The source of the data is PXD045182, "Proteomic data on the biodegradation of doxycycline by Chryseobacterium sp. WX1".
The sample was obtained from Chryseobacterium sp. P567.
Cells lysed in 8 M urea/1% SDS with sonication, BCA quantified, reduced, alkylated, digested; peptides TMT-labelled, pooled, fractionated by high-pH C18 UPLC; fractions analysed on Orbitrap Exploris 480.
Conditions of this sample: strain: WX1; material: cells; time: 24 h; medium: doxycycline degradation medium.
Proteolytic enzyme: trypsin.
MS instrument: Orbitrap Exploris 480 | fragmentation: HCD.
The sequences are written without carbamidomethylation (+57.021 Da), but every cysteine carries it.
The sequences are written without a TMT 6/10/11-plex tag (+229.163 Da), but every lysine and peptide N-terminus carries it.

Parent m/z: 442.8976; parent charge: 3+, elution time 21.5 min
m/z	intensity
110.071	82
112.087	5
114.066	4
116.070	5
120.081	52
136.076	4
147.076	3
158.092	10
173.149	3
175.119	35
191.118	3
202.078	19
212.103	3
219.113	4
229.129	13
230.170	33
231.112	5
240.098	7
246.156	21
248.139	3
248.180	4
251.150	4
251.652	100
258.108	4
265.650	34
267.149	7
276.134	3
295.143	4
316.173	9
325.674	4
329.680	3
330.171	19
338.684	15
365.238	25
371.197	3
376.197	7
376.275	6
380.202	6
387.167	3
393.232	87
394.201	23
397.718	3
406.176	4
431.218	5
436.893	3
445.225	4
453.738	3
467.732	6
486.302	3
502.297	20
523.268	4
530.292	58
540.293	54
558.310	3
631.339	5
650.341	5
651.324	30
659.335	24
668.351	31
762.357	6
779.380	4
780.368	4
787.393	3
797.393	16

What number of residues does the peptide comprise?
8 amino acid residues.

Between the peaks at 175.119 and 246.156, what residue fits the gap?
A difference of 71.037 is observed; it matches alanine (A), residue mass 71.037.

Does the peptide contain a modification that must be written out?
No.

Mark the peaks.
393.232: b1
110.071: imm H
530.292: b2
540.293: y4
120.081: imm F
175.119: y1
265.650: b2++
230.170: intact tag
668.351: y5
651.324: y5-NH3
365.238: a1
659.335: b3
394.201: b4++
246.156: y2
502.297: a2
330.171: b3++
797.393: y6
229.129: y2-NH3
158.092: y1-NH3
240.098: int. EQ-H2O
376.197: y3-NH3
267.149: int. FF-CO
467.732: b5++
631.339: a3
112.087: imm R-NH3
295.143: int. FF
219.113: int. FA
258.108: int. EQ
523.268: y4-NH3
136.076: imm Y
780.368: y6-NH3
779.380: y6-H2O
787.393: b4
248.139: int. QF-CO
191.118: int. FA-CO
436.893: parent-H2O+++
276.134: int. QF

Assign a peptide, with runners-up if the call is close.
YHEQFFAR 0.99

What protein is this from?
Ionic transporter y4hA (EG352_15590, A0A4U8VSH9, Chryseobacterium indologenes), residues 121 to 128 (shared; other genes: 2).